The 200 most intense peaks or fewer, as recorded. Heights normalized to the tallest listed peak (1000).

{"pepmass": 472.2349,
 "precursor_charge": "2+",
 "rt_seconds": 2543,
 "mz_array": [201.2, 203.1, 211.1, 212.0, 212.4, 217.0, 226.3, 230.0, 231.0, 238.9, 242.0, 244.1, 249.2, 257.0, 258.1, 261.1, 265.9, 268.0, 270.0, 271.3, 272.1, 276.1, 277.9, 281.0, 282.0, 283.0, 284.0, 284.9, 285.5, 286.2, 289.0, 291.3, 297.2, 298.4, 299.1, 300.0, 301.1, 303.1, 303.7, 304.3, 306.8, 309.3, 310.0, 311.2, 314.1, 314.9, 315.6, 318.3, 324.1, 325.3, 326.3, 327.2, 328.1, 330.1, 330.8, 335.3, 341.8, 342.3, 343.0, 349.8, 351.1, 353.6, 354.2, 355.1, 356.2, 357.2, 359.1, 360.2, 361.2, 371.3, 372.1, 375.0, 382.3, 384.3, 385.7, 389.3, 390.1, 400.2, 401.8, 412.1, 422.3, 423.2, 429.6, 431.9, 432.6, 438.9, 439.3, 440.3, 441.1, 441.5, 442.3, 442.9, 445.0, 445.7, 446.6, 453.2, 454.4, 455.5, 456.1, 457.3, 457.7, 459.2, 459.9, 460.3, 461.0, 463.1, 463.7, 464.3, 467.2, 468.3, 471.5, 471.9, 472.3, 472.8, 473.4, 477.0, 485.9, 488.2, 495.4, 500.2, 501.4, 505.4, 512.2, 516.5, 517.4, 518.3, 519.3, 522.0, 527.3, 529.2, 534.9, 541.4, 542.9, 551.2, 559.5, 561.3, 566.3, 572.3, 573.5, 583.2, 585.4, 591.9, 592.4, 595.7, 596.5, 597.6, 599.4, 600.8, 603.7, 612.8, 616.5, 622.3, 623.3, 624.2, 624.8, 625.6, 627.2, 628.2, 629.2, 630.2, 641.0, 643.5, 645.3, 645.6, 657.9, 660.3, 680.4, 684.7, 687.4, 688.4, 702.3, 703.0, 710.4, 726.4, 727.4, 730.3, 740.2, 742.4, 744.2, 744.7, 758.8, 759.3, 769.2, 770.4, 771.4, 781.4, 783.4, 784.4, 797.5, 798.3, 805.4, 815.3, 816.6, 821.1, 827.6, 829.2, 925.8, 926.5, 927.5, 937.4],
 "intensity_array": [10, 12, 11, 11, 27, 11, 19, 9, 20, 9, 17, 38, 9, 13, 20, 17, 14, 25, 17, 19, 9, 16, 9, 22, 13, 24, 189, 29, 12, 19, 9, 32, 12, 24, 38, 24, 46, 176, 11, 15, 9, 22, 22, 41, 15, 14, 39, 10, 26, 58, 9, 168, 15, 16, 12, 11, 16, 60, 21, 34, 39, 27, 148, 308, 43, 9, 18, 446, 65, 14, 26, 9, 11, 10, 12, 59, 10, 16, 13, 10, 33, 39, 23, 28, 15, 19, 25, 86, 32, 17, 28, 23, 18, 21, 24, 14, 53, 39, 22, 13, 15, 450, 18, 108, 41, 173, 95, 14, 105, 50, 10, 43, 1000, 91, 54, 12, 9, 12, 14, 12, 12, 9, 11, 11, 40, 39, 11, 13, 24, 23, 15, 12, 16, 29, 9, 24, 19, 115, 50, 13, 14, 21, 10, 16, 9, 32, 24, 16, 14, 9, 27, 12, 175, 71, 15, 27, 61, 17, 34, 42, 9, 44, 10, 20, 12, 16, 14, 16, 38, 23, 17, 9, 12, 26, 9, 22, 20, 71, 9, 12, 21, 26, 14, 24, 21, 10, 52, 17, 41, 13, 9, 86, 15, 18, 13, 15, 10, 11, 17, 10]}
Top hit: QGDAIVGFH
Certainty: very strong, 99%
Elemental formula: C42H62N12O13; Mass error: -0.7 ppm; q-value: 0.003; Neutral mass: 942.455 Da; Peptide ends: one end was not made by the enzyme; Order not shown by the fragments: G2-D3, F8-H9
Peak annotations: 284.0: b3-NH3, 301.1: b3, 303.1: y2, 360.2: y3, 361.2: y3 isotope, 459.2: y4, 463.1: precursor-H2O^2, 467.2: b5-H2O, 566.3: b6-H2O, 572.3: y5, 623.3: b7-H2O, 770.4: b8-H2O, 815.3: y8

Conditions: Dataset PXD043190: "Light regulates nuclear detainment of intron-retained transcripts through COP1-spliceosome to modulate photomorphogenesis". The material is from Arabidopsis thaliana. Digestion enzyme: trypsin. Instrument: Orbitrap Fusion (fragmentation by HCD). Fragments were measured at unit resolution, so match them within 0.5 m/z.